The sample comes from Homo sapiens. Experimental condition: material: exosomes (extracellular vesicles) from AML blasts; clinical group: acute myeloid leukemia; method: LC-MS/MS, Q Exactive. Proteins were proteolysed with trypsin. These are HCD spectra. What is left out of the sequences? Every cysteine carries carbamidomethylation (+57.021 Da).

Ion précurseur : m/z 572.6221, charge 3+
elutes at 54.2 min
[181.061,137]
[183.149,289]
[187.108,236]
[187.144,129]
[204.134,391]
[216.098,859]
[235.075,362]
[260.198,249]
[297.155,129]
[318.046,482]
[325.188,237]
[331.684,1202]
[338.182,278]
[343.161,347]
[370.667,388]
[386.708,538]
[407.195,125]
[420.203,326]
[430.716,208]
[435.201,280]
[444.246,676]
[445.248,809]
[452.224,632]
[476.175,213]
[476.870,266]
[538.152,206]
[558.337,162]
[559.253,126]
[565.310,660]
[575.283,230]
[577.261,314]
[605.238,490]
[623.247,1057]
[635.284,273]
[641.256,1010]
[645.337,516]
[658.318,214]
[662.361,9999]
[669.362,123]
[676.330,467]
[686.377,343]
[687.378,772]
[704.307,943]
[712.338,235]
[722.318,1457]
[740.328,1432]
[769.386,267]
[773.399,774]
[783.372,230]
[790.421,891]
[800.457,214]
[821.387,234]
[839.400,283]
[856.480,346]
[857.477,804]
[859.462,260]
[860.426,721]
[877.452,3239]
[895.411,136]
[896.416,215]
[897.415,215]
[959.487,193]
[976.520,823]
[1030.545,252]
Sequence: M[Oxidation]STGTFVVSQPLNYR, almost certain
Modifications: oxidation on M1
Chemical formula: C75H118N20O24S
Explained intensity: 70%
Protein match: 4-trimethylaminobutyraldehyde dehydrogenase (ALDH9A1, P49189)
Protein positions: 1-15
Taxon: Homo sapiens
Ion assignments:
[181.061,137] (none)
[183.149,289] (none)
[187.108,236] (internal VS)
[187.144,129] (none)
[204.134,391] (none)
[216.098,859] (internal SQ)
[235.075,362] (b2)
[260.198,249] (none)
[297.155,129] (none)
[318.046,482] (none)
[325.188,237] (internal PLN)
[331.684,1202] (y5 2+)
[338.182,278] (y2)
[343.161,347] (none)
[370.667,388] (none)
[386.708,538] (none)
[407.195,125] (internal TGTF)
[420.203,326] (none)
[430.716,208] (y7-NH3 2+)
[435.201,280] (y3-NH3)
[444.246,676] (none)
[445.248,809] (none)
[452.224,632] (y3)
[476.175,213] (none)
[476.870,266] (none)
[538.152,206] (none)
[558.337,162] (none)
[559.253,126] (none)
[565.310,660] (y4)
[575.283,230] (none)
[577.261,314] (b6-CH4SO)
[605.238,490] (none)
[623.247,1057] (b6-H2O)
[635.284,273] (none)
[641.256,1010] (b6)
[645.337,516] (y5-NH3)
[658.318,214] (none)
[662.361,9999] (y5)
[669.362,123] (none)
[676.330,467] (b7-CH4SO)
[686.377,343] (none)
[687.378,772] (none)
[704.307,943] (none)
[712.338,235] (none)
[722.318,1457] (b7-H2O)
[740.328,1432] (b7)
[769.386,267] (none)
[773.399,774] (y6-NH3)
[783.372,230] (none)
[790.421,891] (y6)
[800.457,214] (none)
[821.387,234] (b8-H2O)
[839.400,283] (b8)
[856.480,346] (none)
[857.477,804] (none)
[859.462,260] (none)
[860.426,721] (y7-NH3)
[877.452,3239] (y7)
[895.411,136] (none)
[896.416,215] (none)
[897.415,215] (none)
[959.487,193] (y8-NH3)
[976.520,823] (y8)
[1030.545,252] (none)